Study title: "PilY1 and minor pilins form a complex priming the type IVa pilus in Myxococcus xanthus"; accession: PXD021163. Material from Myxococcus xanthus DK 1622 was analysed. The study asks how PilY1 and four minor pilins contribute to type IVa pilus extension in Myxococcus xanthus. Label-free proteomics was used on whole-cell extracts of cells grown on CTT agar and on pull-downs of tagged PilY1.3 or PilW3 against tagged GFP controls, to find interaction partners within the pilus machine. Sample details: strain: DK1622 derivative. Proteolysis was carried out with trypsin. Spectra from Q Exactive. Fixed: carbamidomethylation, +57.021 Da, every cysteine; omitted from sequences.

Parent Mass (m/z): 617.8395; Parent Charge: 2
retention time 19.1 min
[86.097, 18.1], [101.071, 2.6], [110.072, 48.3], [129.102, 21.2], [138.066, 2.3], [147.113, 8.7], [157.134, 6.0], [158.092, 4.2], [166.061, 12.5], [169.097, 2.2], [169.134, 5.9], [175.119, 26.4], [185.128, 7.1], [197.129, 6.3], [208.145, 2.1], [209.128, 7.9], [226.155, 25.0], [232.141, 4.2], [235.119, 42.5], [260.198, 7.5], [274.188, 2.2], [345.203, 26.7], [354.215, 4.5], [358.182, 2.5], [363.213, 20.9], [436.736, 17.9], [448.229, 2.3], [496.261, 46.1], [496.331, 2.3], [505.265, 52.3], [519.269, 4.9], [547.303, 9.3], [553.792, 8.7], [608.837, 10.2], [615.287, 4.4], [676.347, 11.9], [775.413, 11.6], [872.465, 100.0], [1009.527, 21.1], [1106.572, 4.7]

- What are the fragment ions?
  y1 at 175.119 | y5 at 547.303 | y6 at 676.347 | y7 at 775.413 | y8 at 872.465 | y8²⁺ at 436.736 | y9 at 1009.527 | y9²⁺ at 505.265 | y10 at 1106.572 | y10²⁺ at 553.792 | b2 at 226.155 | b3 at 363.213 | y1-NH3 at 158.092 | y9-H2O²⁺ at 496.261 | b2-H2O at 208.145 | b2-NH3 at 209.128 | b3-H2O at 345.203 | prec-H2O²⁺ at 608.837 | internal-LA-CO at 157.134 | internal-PV-CO at 169.134 | internal-LA at 185.128 | internal-PV at 197.129 | internal-PH at 235.119 | L/I immonium at 86.097 | H immonium at 110.072

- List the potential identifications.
  KPHPVEGLAMR (prob. 99%)

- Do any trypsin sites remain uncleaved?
  It has none.

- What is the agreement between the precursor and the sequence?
  Computed m/z 617.8399, giving -0.6 ppm error.